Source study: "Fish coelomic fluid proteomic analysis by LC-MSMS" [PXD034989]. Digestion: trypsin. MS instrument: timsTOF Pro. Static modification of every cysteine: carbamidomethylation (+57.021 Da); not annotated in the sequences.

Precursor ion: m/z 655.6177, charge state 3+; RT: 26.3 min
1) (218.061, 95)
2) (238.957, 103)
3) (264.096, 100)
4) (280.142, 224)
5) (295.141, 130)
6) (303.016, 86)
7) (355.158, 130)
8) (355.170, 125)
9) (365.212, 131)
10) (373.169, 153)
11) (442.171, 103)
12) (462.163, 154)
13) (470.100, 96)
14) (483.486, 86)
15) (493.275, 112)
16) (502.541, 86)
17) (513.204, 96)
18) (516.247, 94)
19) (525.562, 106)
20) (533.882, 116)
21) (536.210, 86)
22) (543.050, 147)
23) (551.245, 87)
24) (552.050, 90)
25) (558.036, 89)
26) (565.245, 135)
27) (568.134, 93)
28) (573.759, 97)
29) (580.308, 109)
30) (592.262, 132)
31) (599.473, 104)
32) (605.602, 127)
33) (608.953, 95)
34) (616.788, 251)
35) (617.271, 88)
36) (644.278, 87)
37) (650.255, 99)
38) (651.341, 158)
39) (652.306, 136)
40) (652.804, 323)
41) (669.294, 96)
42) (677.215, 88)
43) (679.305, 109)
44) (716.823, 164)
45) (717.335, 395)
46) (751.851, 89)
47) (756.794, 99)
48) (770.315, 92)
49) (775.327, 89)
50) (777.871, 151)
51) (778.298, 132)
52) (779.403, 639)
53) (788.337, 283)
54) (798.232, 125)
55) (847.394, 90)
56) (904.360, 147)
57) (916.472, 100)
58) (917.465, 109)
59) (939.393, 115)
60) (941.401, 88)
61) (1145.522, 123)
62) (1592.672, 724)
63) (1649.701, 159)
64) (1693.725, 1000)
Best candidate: DGVTCEASNDHGAASQAFK 99%
Chemical formula: C79H121N25O32S
Monoisotopic mass: 1963.8330 Da
Ion assignments: 365.212 -> y3, 493.275 -> y4, 580.308 -> y5, 651.341 -> y6, 779.403 -> y8, 916.472 -> y9, 516.247 -> y10++, 1145.522 -> y11, 616.788 -> y12++, 652.306 -> y13++, 716.823 -> y14++, 1592.672 -> y15, 1693.725 -> y16, 565.245 -> y16+++, 617.271 -> y18+++, 373.169 -> b4, 788.337 -> y15-NH3++, 355.158 -> b4-H2O, 462.163 -> TCEA internal